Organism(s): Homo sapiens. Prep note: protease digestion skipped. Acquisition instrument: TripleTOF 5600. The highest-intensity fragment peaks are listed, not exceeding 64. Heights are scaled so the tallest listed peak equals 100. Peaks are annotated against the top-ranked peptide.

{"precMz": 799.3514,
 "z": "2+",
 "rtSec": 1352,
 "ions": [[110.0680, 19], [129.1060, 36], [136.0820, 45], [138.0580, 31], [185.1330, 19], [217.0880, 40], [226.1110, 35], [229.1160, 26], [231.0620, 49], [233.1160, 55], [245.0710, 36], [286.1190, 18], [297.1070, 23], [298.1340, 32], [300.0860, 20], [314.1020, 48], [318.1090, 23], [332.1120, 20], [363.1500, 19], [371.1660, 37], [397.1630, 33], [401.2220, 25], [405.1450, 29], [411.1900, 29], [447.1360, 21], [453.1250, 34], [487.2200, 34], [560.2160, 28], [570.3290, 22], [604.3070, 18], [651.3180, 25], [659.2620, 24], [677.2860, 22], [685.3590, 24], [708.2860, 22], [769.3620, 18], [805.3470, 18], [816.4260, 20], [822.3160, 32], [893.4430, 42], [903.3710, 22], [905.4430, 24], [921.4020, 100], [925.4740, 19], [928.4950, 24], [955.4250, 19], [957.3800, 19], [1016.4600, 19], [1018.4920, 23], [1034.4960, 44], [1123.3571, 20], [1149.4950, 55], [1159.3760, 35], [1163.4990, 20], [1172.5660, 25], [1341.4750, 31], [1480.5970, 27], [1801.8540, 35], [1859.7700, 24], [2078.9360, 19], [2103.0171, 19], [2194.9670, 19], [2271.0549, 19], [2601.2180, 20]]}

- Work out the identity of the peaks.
  233.1160 [y2 +DV] | 677.2860 [y6] | 1018.4920 [y9 +KNV] | 231.0620 [b2 +DD] | 708.2860 [b6] | 822.3160 [b7 +N] | 921.4020 [b8 +V] | 1034.4960 [b9 +L] | 1149.4950 [b10 +D] | 1480.5970 [b13 +SED] | 300.0860 [b3-H2O] | 903.3710 [b8-H2O] | 1016.4600 [b9-H2O] | 447.1360 [int DSED]

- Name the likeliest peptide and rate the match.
  1. DDSFDKNVLDSEDV (99%)

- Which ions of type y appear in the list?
  y2, y6 and y9.

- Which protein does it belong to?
  Protein disulfide-isomerase A6 (PDIA6, Q15084), residues 167 to 180.

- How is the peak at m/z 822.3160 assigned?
  The ion b7 gives the peak at m/z 822.3160; it corresponds to the first 7 residues (DDSFDKN), charge 1+.